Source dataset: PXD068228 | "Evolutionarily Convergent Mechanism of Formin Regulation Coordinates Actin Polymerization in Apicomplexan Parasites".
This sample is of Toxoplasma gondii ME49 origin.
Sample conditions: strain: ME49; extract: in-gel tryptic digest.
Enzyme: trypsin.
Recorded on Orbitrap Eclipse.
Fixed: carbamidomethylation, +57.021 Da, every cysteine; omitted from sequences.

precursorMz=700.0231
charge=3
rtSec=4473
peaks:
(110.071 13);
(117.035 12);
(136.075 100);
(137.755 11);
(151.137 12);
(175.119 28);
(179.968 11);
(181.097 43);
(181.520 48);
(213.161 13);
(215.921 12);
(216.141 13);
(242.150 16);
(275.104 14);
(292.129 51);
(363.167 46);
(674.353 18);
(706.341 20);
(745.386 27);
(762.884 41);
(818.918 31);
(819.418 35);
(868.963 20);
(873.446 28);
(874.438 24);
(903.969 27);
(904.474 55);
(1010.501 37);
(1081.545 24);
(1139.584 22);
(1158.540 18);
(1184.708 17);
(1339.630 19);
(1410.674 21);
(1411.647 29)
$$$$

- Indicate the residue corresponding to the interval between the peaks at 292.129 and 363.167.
  Measured gap 71.038 versus residue mass 71.037: a match to alanine (A).

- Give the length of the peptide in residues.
  19 residues in total.

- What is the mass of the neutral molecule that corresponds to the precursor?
  Applying (m/z − 1.00728) × 3 yields 2097.047 Da.

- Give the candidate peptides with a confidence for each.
  YQAVLLAEEAHQAAVEAER
Probability: 0.99
Next best: nothing close

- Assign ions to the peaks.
  y1 = 175.12 | y6 = 674.35 | y7 = 745.39 | y8 = 873.45 | y9 = 1010.50 | y10 = 1081.55 | y12 = 1339.63 | y13 = 1410.67 | y15++ = 818.92 | y17++ = 903.97 | b2 = 292.13 | b3 = 363.17 | b2-NH3 = 275.10 | int VL = 213.16 | int AAV = 242.15 | H immonium = 110.07 | Y immonium = 136.08 | y15++ 13C = 819.42 | y17++ 13C = 904.47

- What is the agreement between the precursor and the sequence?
  Since the calculated m/z is 700.0236, the error works out to -0.8 ppm.

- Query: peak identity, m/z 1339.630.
  At m/z 1339.630 the ion is y12, which denotes the last 12 residues (EEAHQAAVEAER), charge 1+.

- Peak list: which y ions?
  y1, y6, y7, y8, y9, y10, y12, y13, y15 and y17.

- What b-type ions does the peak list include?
  b2 and b3.